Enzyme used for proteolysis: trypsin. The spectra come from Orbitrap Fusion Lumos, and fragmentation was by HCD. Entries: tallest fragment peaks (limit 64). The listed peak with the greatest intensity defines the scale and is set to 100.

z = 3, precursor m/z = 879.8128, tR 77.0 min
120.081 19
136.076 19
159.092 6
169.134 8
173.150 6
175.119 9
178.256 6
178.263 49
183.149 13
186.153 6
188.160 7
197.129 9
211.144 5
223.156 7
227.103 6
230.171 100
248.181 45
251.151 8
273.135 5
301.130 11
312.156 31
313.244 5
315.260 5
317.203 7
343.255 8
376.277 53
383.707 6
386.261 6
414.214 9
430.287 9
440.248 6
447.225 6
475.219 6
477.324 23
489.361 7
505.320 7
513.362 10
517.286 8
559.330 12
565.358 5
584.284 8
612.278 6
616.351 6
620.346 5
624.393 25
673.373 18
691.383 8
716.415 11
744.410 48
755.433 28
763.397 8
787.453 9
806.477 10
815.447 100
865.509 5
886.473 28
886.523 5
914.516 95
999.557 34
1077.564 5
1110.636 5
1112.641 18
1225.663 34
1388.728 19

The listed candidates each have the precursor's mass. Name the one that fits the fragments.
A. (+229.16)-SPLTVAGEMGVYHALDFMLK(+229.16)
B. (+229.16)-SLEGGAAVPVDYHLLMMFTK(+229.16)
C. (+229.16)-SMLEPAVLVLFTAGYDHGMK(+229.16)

B = (+229.16)-SLEGGAAVPVDYHLLMMFTK(+229.16). Counting the matched b and y ions gives 3 for A, 19 for B and 2 for C.

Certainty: confident
Peak labels:
- 376.277: y1 +K(+229.16)
- 477.324: y2 +T
- 624.393: y3 +F
- 755.433: y4 +M
- 886.473: y5 +M
- 999.557: y6 +L
- 1112.641: y7 +L
- 317.203: b1 +(+229.16)-S
- 430.287: b2 +L
- 559.330: b3 +E
- 616.351: b4 +G
- 673.373: b5 +G
- 744.410: b6 +A
- 815.447: b7 +A
- 914.516: b8 +V
- 1110.636: b10 +PV
- 1225.663: b11 +D
- 1388.728: b12 +Y
- 763.397: b13++ +H
- 716.415: a6
- 787.453: a7
- 886.523: a8
- 169.134: internal VP-CO
- 197.129: internal VP
- 223.156: internal HL-CO
- 251.151: internal HL
- 273.135: internal YH-CO
- 301.130: internal YH
- 312.156: internal PVD
- 414.214: internal YHL
- 475.219: internal PVDY
- 612.278: internal PVDYH
- 120.081: F immonium
- 136.076: Y immonium
- 230.171: tag ion